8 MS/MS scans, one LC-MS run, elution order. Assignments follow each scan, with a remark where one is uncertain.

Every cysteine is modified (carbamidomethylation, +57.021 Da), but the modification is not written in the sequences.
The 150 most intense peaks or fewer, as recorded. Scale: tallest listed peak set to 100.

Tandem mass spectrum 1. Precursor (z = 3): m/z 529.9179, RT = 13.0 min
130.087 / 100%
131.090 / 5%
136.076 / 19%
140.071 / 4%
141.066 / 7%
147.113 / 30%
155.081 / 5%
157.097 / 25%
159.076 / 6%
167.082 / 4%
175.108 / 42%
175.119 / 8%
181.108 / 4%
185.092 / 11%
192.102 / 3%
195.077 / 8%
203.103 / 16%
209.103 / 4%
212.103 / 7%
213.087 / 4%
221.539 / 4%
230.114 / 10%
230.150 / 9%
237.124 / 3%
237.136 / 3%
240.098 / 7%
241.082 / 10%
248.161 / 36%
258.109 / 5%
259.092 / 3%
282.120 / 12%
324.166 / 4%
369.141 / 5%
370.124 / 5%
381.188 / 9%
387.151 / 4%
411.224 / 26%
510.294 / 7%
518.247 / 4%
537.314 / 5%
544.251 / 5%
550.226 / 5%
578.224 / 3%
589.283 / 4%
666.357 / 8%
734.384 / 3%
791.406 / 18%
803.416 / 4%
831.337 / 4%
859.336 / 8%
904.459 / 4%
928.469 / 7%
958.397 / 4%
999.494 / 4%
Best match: TTQEEAHGSHVYTK (secure, 99%)
Mods: none
Calculated monoisotopic mass: 1586.7325 Da
Taxon: Equus caballus
Peaks accounted for: 130.087 -> y1-NH3; 131.090 -> y1-NH3+i; 136.076 -> immonium Y; 147.113 -> y1; 175.108 -> a2; 181.108 -> internal AH-CO; 185.092 -> b2-H2O; 203.103 -> b2; 209.103 -> internal AH; 212.103 -> internal TQ-H2O; 230.114 -> internal TQ; 230.150 -> y2-H2O; 237.136 -> internal HV; 240.098 -> internal QE-H2O; 241.082 -> internal EE-H2O; 248.161 -> y2; 258.109 -> internal QE; 259.092 -> internal EE; 282.120 -> internal HGS; 324.166 -> internal SHV; 369.141 -> internal QEE-H2O; 381.188 -> internal GSHV; 387.151 -> internal QEE; 411.224 -> y3; 510.294 -> y4; 734.384 -> y6; 791.406 -> y7; 928.469 -> y8; 999.494 -> y9

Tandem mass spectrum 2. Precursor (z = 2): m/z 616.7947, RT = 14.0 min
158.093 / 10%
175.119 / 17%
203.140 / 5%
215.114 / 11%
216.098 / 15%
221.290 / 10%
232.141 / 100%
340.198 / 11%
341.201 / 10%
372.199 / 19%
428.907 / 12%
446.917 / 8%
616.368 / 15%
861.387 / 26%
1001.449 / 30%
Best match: SQRPLCGSDGR (probable, 90%)
Mods: only the fixed ones
Calculated monoisotopic mass: 1231.5728 Da
Taxon: Equus caballus
Peaks accounted for: 158.093 -> y1-NH3; 175.119 -> y1; 215.114 -> y2-NH3; 216.098 -> b2; 232.141 -> y2; 372.199 -> b3; 861.387 -> y8; 1001.449 -> b9

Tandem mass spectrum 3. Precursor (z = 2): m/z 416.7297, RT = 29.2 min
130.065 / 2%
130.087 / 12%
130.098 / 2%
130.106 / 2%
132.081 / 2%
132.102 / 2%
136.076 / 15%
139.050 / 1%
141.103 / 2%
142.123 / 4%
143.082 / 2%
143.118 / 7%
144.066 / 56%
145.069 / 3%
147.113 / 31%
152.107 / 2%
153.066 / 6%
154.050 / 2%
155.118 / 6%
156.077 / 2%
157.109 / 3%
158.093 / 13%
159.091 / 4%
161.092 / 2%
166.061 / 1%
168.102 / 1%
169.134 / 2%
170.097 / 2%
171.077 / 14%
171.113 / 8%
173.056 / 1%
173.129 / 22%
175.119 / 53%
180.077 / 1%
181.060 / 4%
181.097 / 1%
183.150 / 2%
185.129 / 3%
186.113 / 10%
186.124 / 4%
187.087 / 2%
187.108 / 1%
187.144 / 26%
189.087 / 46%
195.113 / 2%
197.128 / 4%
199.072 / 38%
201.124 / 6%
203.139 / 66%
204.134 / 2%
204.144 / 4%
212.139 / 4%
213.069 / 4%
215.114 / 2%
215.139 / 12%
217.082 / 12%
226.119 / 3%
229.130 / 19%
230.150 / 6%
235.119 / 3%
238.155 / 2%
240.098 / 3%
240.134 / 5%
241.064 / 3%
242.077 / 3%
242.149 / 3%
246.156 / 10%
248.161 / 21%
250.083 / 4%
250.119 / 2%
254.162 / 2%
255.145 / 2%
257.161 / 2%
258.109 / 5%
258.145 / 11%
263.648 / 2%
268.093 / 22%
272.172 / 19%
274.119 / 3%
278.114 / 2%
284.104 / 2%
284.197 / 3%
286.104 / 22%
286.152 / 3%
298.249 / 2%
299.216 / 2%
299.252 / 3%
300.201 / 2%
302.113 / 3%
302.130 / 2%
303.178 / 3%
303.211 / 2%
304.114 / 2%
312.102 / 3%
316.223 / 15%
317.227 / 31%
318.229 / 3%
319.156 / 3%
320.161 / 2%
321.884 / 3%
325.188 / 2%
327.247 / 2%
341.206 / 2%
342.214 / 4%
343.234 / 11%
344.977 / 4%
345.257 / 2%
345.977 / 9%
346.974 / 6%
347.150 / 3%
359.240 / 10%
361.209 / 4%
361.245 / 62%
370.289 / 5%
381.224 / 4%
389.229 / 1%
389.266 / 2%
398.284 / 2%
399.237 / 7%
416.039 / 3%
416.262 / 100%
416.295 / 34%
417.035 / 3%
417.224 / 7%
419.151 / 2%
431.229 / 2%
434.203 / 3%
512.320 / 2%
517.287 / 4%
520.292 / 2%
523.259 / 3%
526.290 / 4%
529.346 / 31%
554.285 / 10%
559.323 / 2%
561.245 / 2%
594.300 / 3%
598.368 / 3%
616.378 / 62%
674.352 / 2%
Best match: DTSLGLAR (probable, 95%)
Mods: none
Calculated monoisotopic mass: 831.4450 Da
Taxon: Equus caballus
Peaks accounted for: 157.109 -> y1-H2O; 158.093 -> y1-NH3; 175.119 -> y1; 189.087 -> a2; 199.072 -> b2-H2O; 217.082 -> b2; 229.130 -> y2-NH3; 240.134 -> internal SLG-H2O; 242.149 -> internal GLA; 246.156 -> y2; 258.145 -> internal SLG; 284.197 -> internal LGL; 286.104 -> b3-H2O; 304.114 -> b3; 342.214 -> y3-NH3; 359.240 -> y3; 399.237 -> y4-NH3; 512.320 -> y5-NH3; 529.346 -> y5; 598.368 -> y6-H2O; 616.378 -> y6

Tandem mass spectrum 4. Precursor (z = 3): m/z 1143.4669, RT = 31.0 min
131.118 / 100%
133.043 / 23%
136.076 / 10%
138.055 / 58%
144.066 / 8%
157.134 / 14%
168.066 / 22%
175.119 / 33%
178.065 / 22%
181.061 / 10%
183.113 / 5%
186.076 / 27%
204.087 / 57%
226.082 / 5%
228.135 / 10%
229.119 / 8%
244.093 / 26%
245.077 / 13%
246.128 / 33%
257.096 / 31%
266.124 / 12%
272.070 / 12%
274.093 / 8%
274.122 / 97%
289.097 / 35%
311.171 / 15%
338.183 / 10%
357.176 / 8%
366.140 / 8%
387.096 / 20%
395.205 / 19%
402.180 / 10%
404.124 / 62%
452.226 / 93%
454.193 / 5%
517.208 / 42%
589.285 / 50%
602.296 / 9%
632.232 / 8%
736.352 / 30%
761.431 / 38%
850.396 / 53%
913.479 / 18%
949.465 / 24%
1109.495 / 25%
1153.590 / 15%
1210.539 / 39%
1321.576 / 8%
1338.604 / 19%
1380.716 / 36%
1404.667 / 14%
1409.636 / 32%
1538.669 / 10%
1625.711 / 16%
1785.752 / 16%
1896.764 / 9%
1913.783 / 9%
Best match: LCQDIDECESGAHQCSEAQTCVNFHGGYR (secure, 99%)
Mods: only the fixed ones
Calculated monoisotopic mass: 3427.3711 Da
Taxon: Equus caballus
Peaks accounted for: 133.043 -> immonium C(cam); 136.076 -> immonium Y; 175.119 -> y1; 229.119 -> internal DI; 244.093 -> internal QD; 245.077 -> internal DE; 246.128 -> a2; 266.124 -> internal HQ; 274.122 -> b2; 289.097 -> internal CQ; 338.183 -> y2; 357.176 -> internal QDI; 395.205 -> y3; 402.180 -> b3; 404.124 -> internal CQD; 452.226 -> y4; 517.208 -> b4; 589.285 -> y5; 736.352 -> y6; 850.396 -> y7; 949.465 -> y8; 1109.495 -> y9; 1210.539 -> y10; 1321.576 -> y11-NH3; 1338.604 -> y11; 1409.636 -> y12; 1538.669 -> y13; 1625.711 -> y14; 1785.752 -> y15; 1896.764 -> y16-NH3

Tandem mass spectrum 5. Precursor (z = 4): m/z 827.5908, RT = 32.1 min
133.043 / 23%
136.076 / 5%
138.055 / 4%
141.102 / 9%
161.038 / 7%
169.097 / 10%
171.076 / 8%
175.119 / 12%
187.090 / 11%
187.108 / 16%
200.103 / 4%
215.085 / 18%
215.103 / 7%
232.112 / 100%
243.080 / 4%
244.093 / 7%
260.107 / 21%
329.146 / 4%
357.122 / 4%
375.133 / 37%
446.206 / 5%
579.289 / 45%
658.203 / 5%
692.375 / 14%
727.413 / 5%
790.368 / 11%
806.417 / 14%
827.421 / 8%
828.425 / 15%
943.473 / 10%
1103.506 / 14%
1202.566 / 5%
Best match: CVDVNECETGMHQCGEAQVCHNLPGSYR (probable, 90%)
Mods: only the fixed ones
Calculated monoisotopic mass: 3306.3369 Da
Taxon: Equus caballus
Peaks accounted for: 133.043 -> a1; 136.076 -> immonium Y; 175.119 -> y1; 187.108 -> internal VD-CO; 200.103 -> internal AQ; 215.103 -> internal VD; 232.112 -> a2; 244.093 -> internal NE; 260.107 -> b2; 329.146 -> internal DVN; 357.122 -> b3-H2O; 375.133 -> b3; 579.289 -> y5; 692.375 -> y6; 806.417 -> y7; 943.473 -> y8; 1103.506 -> y9; 1202.566 -> y10

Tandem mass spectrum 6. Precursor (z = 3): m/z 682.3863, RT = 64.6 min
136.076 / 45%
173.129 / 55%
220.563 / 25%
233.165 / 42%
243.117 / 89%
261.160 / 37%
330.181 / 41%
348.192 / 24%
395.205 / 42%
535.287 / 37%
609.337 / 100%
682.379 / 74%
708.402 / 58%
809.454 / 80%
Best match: LFSLQPPSGPVLTVTLYGR (probable, 90%)
Mods: none
Calculated monoisotopic mass: 2044.1357 Da
Taxon: Equus caballus
Peaks accounted for: 136.076 -> immonium Y; 233.165 -> a2; 261.160 -> b2; 330.181 -> b3-H2O; 348.192 -> b3; 395.205 -> y3; 535.287 -> internal PPSGPV; 609.337 -> y5; 708.402 -> y6; 809.454 -> y7

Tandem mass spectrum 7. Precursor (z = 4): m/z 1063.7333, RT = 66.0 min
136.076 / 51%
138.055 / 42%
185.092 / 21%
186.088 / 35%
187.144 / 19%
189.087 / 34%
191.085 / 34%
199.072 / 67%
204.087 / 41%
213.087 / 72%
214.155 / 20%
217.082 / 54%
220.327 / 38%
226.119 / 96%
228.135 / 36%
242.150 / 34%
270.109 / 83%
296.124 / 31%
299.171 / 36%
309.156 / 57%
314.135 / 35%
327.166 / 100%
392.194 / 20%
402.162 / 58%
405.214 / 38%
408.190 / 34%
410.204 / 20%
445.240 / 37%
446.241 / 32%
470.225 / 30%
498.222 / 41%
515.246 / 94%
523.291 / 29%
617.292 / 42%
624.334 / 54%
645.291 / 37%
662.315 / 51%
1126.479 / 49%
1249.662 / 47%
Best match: DTANLFPQTTLTLSMQPDTEGTFDVECLTTDHYTGGM(+15.99)K (uncertain, 55%)
Peaks accounted for: 136.076 -> immonium Y; 189.087 -> a2; 199.072 -> b2-H2O; 217.082 -> b2; 270.109 -> b3-H2O; 296.124 -> internal PDT-H2O; 299.171 -> internal ANL; 309.156 -> internal PQT-H2O; 314.135 -> internal PDT; 327.166 -> internal PQT; 402.162 -> b4; 408.190 -> y4; 445.240 -> y5-CH4SO; 446.241 -> internal ANLF; 498.222 -> b5-NH3; 515.246 -> b5; 645.291 -> b6-NH3; 662.315 -> b6; 1126.479 -> y10

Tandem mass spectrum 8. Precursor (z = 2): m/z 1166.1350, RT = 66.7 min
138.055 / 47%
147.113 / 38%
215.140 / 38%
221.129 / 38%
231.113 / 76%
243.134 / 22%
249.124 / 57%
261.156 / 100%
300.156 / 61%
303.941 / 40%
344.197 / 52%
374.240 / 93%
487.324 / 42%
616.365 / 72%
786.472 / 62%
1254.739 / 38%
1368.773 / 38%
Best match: FTLEGSTNLNGGLLQGIEILNK (probable, 90%)
Mods: none
Calculated monoisotopic mass: 2330.2482 Da
Taxon: Equus caballus
Peaks accounted for: 147.113 -> y1; 215.140 -> internal TL; 221.129 -> a2; 231.113 -> b2-H2O; 243.134 -> internal LE; 249.124 -> b2; 261.156 -> y2; 300.156 -> internal LEG; 344.197 -> b3-H2O; 374.240 -> y3; 487.324 -> y4; 616.365 -> y5; 786.472 -> y7; 1254.739 -> y12; 1368.773 -> y13

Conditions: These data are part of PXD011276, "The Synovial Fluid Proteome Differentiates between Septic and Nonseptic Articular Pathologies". Sample source (organism): Equus caballus. The sample: material: synovial fluid; health: osteochondrosis; extract: ProteoMiner low-abundance protein enrichment, on-bead tryptic digest. Proteins were proteolysed with trypsin. Instrument | Q Exactive.